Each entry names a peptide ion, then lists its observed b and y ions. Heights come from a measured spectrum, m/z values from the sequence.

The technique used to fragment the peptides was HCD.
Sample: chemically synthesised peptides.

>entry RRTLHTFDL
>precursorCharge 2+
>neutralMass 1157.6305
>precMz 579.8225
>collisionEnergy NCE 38
132.1019 (33) [y1] 247.1288 (91) [y2] 332.7037 (194) [b5++] 383.2275 (86) [b6++] 456.7617 (232) [b7++]
501.7720 (74) [y8++] 514.2752 (999) [b8++] 527.3412 (85) [b4] 632.3038 (37) [y5]

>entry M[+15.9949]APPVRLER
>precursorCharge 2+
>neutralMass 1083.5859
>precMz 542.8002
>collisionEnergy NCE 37
175.1190 (468) [y1] 219.0798 (51) [b2] 304.1616 (12) [y2] 316.1326 (14) [b3] 385.2376 (53) [y6++]
417.2456 (45) [y3] 433.7640 (999) [y7++] 469.2825 (210) [y8++] 668.3549 (9) [b6] 769.4679 (79) [y6]
866.5207 (94) [y7] 910.4815 (55) [b8]

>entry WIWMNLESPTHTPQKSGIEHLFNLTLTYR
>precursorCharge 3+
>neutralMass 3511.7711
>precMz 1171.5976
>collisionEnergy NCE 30
175.1190 (331) [y1] 300.1707 (922) [b2] 486.2500 (999) [b3] 617.2905 (176) [b4] 639.3537 (193) [y10++]
653.3617 (263) [y5] 766.4457 (178) [y6] 832.4437 (158) [y14++] 844.4174 (206) [b6] 896.4912 (146) [y15++]
1009.0469 (468) [y17++] 1027.5571 (773) [y8] 1059.5708 (223) [y18++] 1140.6411 (721) [y9] 1227.1504 (419) [y21++]
1270.6664 (461) [y22++] 1277.7001 (398) [y10] 1335.1877 (540) [y23++] 1391.7297 (262) [y24++] 1406.7427 (295) [y11]
1448.7512 (413) [y25++] 1496.6991 (201) [b12] 1514.2715 (310) [y26++] 1576.8481 (193) [y13]

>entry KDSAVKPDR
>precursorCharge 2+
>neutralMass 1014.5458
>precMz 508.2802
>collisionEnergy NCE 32
175.1190 (999) [y1] 244.1292 (179) [b2] 386.7192 (542) [y7++] 387.1987 (387) [y3] 444.2327 (189) [y8++]
501.2667 (116) [b5] 515.2936 (492) [y4] 614.3621 (540) [y5] 841.4414 (149) [b8] 887.4581 (902) [y8]

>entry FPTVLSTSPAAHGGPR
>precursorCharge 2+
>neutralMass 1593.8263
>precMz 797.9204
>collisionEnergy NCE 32
175.1190 (39) [y1] 245.1284 (150) [b2] 346.1761 (220) [b3] 381.7039 (17) [y8++] 386.2146 (87) [y4]
425.2199 (21) [y9++] 445.2445 (137) [b4] 519.2598 (35) [y11++] 523.2736 (74) [y5] 558.3286 (101) [b5]
575.8018 (70) [y12++] 594.3107 (50) [y6] 625.3360 (45) [y13++] 645.3607 (22) [b6] 665.3478 (18) [y7]
675.8599 (40) [y14++] 724.3862 (154) [y15++] 762.4006 (599) [y8] 849.4326 (393) [y9] 950.4802 (448) [y10]
1037.5123 (999) [y11] 1150.5963 (777) [y12] 1249.6648 (173) [y13] 1350.7124 (280) [y14]

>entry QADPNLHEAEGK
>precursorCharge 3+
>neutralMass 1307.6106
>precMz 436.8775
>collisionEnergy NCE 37
147.1128 (326) [y1] 200.1030 (21) [b2] 204.1343 (999) [y2] 315.1299 (24) [b3] 333.1768 (146) [y3]
335.6614 (269) [y6++] 392.2034 (98) [y7++] 404.2140 (410) [y4] 449.2249 (107) [y8++] 497.7513 (327) [y9++]
533.2566 (434) [y5] 670.3155 (607) [y6] 783.3995 (220) [y7] 897.4424 (178) [y8]

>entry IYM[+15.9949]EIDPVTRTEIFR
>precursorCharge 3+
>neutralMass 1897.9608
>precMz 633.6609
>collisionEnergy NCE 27
175.1190 (39) [y1] 277.1547 (200) [b2] 424.1901 (69) [b3] 435.2714 (17) [y3] 553.2327 (72) [b4]
559.8195 (950) [y9++] 564.3140 (11) [y4] 617.3329 (247) [y10++] 665.3617 (17) [y5] 666.3167 (19) [b5]
673.8750 (303) [y11++] 738.3963 (666) [y12++] 781.3437 (14) [b6] 811.9140 (999) [y13++] 893.4456 (220) [y14++]

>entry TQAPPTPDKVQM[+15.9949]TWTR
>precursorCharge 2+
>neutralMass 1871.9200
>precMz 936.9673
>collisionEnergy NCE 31
175.1190 (27) [y1] 230.1135 (194) [b2] 301.1506 (112) [b3] 398.2034 (10) [b4] 462.2459 (23) [y3]
563.2936 (10) [y4] 596.3038 (27) [b6] 639.3190 (31) [y10++] 689.8428 (20) [y11++] 710.3290 (7) [y5]
738.3692 (32) [y12++] 786.8956 (999) [y13++] 822.4141 (171) [y14++] 838.3876 (23) [y6] 936.4785 (116) [b9]
937.4560 (739) [y7] 1065.5510 (41) [y8] 1163.6055 (7) [b11] 1277.6307 (121) [y10] 1378.6783 (8) [y11]
1475.7311 (61) [y12] 1572.7839 (30) [y13]